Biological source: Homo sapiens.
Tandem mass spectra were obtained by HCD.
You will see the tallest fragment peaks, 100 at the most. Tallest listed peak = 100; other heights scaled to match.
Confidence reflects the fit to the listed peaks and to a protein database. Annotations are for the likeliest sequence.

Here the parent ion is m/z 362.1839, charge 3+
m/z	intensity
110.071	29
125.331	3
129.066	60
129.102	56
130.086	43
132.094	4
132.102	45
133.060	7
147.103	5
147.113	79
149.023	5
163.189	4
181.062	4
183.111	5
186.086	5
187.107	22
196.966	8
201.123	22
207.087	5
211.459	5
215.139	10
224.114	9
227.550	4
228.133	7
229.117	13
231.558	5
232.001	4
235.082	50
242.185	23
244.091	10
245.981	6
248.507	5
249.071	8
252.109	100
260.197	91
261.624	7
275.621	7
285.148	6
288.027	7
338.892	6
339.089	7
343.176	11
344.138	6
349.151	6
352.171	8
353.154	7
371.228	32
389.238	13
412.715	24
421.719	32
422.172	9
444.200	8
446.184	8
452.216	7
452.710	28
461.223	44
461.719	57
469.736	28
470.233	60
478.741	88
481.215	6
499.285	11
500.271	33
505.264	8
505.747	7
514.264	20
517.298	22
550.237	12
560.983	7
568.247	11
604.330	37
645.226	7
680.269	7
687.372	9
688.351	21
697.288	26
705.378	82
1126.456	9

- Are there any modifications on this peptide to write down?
  Negative.

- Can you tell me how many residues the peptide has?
  It has 10 residues.

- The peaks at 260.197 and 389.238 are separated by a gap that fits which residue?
  gap=129.041; residue=glutamate (E); residue mass=129.043

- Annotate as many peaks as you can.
  y1: 147.113
y2: 260.197
y3: 389.238
y4: 517.298
y5: 604.330
y6: 705.378
y7 2+: 421.719
y8 2+: 478.741
y9 2+: 514.264
y9 3+: 343.176
b2: 129.066
b5: 481.215
b6: 568.247
y1-H2O: 129.102
y1-NH3: 130.086
y2-H2O: 242.185
y3-H2O: 371.228
y4-H2O: 499.285
y4-NH3: 500.271
y6-H2O: 687.372
y6-NH3: 688.351
y7-H2O 2+: 412.715
y8-H2O 2+: 469.736
y8-NH3 2+: 470.233
y9-NH3 2+: 505.747
b6-H2O: 550.237
b6-H2O 2+: 275.621
int AN: 186.086
int NH-CO: 224.114
int NH: 252.109
int NHT: 353.154
immonium H: 110.071

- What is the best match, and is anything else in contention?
  GANHTSQEIK (almost certain, 99%)